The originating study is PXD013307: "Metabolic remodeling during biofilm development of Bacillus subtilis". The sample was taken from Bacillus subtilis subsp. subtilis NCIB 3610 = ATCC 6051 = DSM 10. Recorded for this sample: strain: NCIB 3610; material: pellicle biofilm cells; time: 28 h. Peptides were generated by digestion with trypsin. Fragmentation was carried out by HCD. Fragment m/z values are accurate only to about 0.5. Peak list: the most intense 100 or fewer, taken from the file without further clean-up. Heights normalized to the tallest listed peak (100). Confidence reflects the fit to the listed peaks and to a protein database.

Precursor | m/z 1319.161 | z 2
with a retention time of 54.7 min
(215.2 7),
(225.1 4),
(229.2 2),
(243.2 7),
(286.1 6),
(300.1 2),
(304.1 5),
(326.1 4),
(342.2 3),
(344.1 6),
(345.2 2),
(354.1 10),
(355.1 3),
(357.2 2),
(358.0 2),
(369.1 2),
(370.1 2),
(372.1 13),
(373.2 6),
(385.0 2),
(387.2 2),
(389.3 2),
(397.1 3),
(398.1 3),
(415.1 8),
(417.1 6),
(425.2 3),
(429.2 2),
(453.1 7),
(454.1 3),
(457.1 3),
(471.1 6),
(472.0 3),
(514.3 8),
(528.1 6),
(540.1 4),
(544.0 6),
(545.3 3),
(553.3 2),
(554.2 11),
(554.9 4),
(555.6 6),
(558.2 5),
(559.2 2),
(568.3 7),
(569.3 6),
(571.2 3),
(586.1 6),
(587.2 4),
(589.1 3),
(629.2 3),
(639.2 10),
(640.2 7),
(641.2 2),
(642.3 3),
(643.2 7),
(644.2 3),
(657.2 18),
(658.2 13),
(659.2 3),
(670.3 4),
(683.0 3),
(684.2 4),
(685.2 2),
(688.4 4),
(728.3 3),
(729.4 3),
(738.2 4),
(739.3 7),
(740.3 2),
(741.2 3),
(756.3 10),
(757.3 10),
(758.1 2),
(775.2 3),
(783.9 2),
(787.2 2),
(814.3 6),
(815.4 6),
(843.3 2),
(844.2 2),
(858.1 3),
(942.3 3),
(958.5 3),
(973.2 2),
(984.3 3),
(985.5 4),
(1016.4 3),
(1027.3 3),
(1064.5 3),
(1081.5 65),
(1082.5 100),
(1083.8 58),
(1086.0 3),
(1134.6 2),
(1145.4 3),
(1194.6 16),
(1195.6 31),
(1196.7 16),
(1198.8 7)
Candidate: EIEVDAVSDGETVVIPGIMEHIER
Conf.: 0.99
Monoisotopic mass: 2636.3003 Da | Intensity explained: 41% | Backbone bonds with an ion: 15 of 23 | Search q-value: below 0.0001 | From protein: Carbamoyl phosphate synthase pyrimidine-specific large chain (pyrAB, P25994) | Neutral mass: 2636.307 Da | Residues whose order the peaks leave open: E1-I2, G10-V14, G17-I18, M19-E20, E23-R24
Peak annotations: b(2)-H2O+ = 225.1 | b(2)+ = 243.2 | y(2)-H2O+ = 286.1 | y(2)+ = 304.1 | a(3)+ = 344.1 | b(3)-H2O+ = 354.1 | b(3)+ = 372.1 | y(3)+ = 417.1 | b(4)-H2O+ = 453.1 | b(4)-H2O+ iso1 = 454.1 | b(4)+ = 471.1 | y(4)+ = 554.2 | b(5)-H2O+ = 568.3 | b(5)+ = 586.1 | b(6)-H2O+ = 639.2 | b(6)+ = 657.2 | a(7)+ = 728.3 | b(7)+ = 756.3 | y(6)+ = 814.3 | b(8)+ = 843.3 | b(9)+ = 958.5 | y(8)+ = 984.3 | y(9)-NH3+ = 1064.5 | y(9)+ = 1081.5 | y(20)++ = 1083.8 | y(10)+ = 1194.6